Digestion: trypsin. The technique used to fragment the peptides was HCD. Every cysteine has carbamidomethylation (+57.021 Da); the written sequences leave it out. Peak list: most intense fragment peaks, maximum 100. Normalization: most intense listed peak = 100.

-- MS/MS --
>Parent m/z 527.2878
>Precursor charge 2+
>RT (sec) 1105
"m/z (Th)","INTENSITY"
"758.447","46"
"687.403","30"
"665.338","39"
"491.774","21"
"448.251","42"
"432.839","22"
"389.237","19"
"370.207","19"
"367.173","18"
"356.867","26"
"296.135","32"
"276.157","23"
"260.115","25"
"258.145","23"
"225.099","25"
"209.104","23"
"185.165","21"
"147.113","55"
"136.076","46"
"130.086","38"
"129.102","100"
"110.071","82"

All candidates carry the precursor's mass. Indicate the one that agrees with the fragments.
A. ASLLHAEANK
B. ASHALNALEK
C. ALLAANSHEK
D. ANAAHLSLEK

B (ASHALNALEK). Count the b and y ions that match: 3 for A, 10 for B, 3 for C and 5 for D.

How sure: very high
Annotation: Imm-H (110.071), y1-H2O (129.102), y1-NH3 (130.086), y1 (147.113), internal HA (209.104), internal SH (225.099), y2-H2O (258.145), y2 (276.157), b3 (296.135), b4 (367.173), internal ALNA (370.207), y3 (389.237), y8++ (448.251), y9++ (491.774), b7 (665.338), y6 (687.403), y7 (758.447)